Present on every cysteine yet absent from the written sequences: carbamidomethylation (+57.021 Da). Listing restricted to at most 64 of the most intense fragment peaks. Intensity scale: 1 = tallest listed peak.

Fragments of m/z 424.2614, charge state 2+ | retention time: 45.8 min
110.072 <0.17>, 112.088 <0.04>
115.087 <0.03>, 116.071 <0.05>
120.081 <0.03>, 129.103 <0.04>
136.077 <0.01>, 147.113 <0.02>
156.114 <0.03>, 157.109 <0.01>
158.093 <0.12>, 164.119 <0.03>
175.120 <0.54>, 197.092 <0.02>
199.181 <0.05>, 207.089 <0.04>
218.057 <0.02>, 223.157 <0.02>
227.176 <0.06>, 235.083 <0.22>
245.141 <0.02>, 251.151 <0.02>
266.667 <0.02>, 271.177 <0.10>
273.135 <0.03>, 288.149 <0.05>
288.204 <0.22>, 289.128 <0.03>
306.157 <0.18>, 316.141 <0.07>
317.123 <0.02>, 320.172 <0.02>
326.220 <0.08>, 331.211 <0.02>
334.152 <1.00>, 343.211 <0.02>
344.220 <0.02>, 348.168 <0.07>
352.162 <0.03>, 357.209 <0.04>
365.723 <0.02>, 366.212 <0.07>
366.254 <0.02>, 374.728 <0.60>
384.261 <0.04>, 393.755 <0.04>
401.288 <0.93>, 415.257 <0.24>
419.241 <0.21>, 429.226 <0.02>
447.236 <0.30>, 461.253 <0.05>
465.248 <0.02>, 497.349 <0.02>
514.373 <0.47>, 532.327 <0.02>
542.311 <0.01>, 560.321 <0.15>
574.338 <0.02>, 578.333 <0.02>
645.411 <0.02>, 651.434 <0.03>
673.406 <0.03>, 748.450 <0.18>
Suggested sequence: VD[Dehydrated]HLLLR
Estimated confidence: 90%
PTMs: dehydration on D2
Calculated mass: 846.5076 Da
Precursor mass error: +0.8 ppm
Backbone bonds with an ion: 6 of 6
Peak annotations:
110.072 <0.17> H immonium, 112.088 <0.04> R-NH3 immonium
115.087 <0.03> unknown, 116.071 <0.05> unknown
120.081 <0.03> unknown, 129.103 <0.04> unknown
136.077 <0.01> unknown, 147.113 <0.02> unknown
156.114 <0.03> unknown, 157.109 <0.01> y(1)-H2O
158.093 <0.12> y(1)-NH3, 164.119 <0.03> unknown
175.120 <0.54> y(1), 197.092 <0.02> b(2)
199.181 <0.05> int(LL-CO), 207.089 <0.04> int(D[Dehydrated]H-CO)
218.057 <0.02> unknown, 223.157 <0.02> int(HL-CO)
227.176 <0.06> int(LL), 235.083 <0.22> int(D[Dehydrated]H)
245.141 <0.02> unknown, 251.151 <0.02> int(HL)
266.667 <0.02> unknown, 271.177 <0.10> y(2)-NH3
273.135 <0.03> unknown, 288.149 <0.05> unknown
288.204 <0.22> y(2), 289.128 <0.03> unknown
306.157 <0.18> a(3), 316.141 <0.07> b(3)-H2O
317.123 <0.02> unknown, 320.172 <0.02> unknown
326.220 <0.08> y(5)²⁺, 331.211 <0.02> unknown
334.152 <1.00> b(3), 343.211 <0.02> unknown
344.220 <0.02> unknown, 348.168 <0.07> int(D[Dehydrated]HL)
352.162 <0.03> unknown, 357.209 <0.04> unknown
365.723 <0.02> y(6)-H2O²⁺, 366.212 <0.07> y(6)-NH3²⁺
366.254 <0.02> unknown, 374.728 <0.60> y(6)²⁺
384.261 <0.04> y(3)-NH3, 393.755 <0.04> unknown
401.288 <0.93> y(3), 415.257 <0.24> precursor-H2O²⁺
419.241 <0.21> a(4), 429.226 <0.02> b(4)-H2O
447.236 <0.30> b(4), 461.253 <0.05> int(D[Dehydrated]HLL)
465.248 <0.02> unknown, 497.349 <0.02> y(4)-NH3
514.373 <0.47> y(4), 532.327 <0.02> a(5)
542.311 <0.01> b(5)-H2O, 560.321 <0.15> b(5)
574.338 <0.02> unknown, 578.333 <0.02> unknown
645.411 <0.02> a(6), 651.434 <0.03> y(5)
673.406 <0.03> b(6), 748.450 <0.18> y(6)

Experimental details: The origin of the sample is Homo sapiens. Peptides were generated by digestion with trypsin. Precursors were fragmented using HCD; instrument: Q Exactive.